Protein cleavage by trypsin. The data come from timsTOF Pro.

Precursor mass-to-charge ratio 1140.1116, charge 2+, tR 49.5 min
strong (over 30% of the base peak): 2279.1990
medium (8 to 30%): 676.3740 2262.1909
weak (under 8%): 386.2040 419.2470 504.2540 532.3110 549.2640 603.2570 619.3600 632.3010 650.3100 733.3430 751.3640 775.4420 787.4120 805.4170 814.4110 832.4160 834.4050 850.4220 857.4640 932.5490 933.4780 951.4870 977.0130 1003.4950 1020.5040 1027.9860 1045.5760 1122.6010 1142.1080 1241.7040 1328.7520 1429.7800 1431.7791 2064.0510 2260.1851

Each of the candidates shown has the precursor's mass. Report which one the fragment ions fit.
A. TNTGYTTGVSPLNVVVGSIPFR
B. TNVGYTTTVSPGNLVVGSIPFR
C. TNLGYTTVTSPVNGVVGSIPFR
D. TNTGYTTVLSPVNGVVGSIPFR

Answer: C

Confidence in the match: 99%
Assigned peaks:
386.2040,b4
419.2470,y3
549.2640,b5
619.3600,y5
632.3010,b6-H2O
650.3100,b6
676.3740,y6
733.3430,b7-H2O
751.3640,b7
775.4420,y7
832.4160,b8-H2O
850.4220,b8
857.4640,y17-NH3++
933.4780,b9-H2O
951.4870,b9
1020.5040,b10-H2O
1045.5760,y10
1241.7040,y12
1328.7520,y13
1429.7800,y14
2279.1990,p